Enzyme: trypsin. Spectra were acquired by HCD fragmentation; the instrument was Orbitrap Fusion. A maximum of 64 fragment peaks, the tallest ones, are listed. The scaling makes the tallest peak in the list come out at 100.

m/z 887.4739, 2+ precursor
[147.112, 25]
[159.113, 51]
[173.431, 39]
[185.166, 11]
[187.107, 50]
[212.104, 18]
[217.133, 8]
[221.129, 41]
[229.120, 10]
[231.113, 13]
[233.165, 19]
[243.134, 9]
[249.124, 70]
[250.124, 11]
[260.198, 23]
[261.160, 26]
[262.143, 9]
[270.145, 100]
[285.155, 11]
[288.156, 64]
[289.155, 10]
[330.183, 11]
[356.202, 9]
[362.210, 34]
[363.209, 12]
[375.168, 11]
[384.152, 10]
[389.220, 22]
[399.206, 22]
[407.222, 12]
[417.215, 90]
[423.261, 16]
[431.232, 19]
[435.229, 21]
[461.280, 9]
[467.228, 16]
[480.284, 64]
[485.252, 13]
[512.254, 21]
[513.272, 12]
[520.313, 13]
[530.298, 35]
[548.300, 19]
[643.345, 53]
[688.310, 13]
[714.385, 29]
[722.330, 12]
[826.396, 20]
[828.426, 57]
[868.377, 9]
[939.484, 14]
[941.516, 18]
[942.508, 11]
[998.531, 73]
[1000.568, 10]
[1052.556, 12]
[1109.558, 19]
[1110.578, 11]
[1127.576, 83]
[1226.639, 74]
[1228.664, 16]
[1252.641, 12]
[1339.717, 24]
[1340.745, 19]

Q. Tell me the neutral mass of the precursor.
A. It comes to 1772.933 Da, via (m/z − 1.00728) × 2.

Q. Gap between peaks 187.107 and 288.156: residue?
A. The peaks are 101.049 apart, matching threonine (T) with residue mass 101.048.

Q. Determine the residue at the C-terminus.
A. It is lysine (K).

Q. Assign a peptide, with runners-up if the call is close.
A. SVTFLVEGINAYGYLK
How sure: 99%
Other candidates: none

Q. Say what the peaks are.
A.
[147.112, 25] [y1]
[159.113, 51] [a2]
[173.431, 39] [none]
[185.166, 11] [none]
[187.107, 50] [b2]
[212.104, 18] [none]
[217.133, 8] [none]
[221.129, 41] [TF-CO internal]
[229.120, 10] [VE internal]
[231.113, 13] [TF-H2O internal]
[233.165, 19] [FL-CO internal]
[243.134, 9] [none]
[249.124, 70] [TF internal]
[250.124, 11] [none]
[260.198, 23] [y2]
[261.160, 26] [FL internal]
[262.143, 9] [none]
[270.145, 100] [b3-H2O]
[285.155, 11] [GIN internal]
[288.156, 64] [b3]
[289.155, 10] [none]
[330.183, 11] [none]
[356.202, 9] [none]
[362.210, 34] [TFL internal]
[363.209, 12] [none]
[375.168, 11] [none]
[384.152, 10] [none]
[389.220, 22] [none]
[399.206, 22] [none]
[407.222, 12] [none]
[417.215, 90] [b4-H2O]
[423.261, 16] [y3]
[431.232, 19] [none]
[435.229, 21] [b4]
[461.280, 9] [none]
[467.228, 16] [none]
[480.284, 64] [y4]
[485.252, 13] [none]
[512.254, 21] [none]
[513.272, 12] [none]
[520.313, 13] [a5]
[530.298, 35] [b5-H2O]
[548.300, 19] [b5]
[643.345, 53] [y5]
[688.310, 13] [none]
[714.385, 29] [y6]
[722.330, 12] [none]
[826.396, 20] [none]
[828.426, 57] [y7]
[868.377, 9] [none]
[939.484, 14] [none]
[941.516, 18] [y8]
[942.508, 11] [none]
[998.531, 73] [y9]
[1000.568, 10] [none]
[1052.556, 12] [none]
[1109.558, 19] [y10-H2O]
[1110.578, 11] [none]
[1127.576, 83] [y10]
[1226.639, 74] [y11]
[1228.664, 16] [none]
[1252.641, 12] [none]
[1339.717, 24] [y12]
[1340.745, 19] [none]

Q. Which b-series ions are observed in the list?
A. b2, b3, b4 and b5.

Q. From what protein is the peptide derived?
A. Peptide chain release factor 2 (prfB, D5RCA2), residues 118 to 133.

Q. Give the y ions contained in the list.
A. y1, y2, y3, y4, y5, y6, y7, y8, y9, y10, y11 and y12.

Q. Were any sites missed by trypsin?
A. There are none.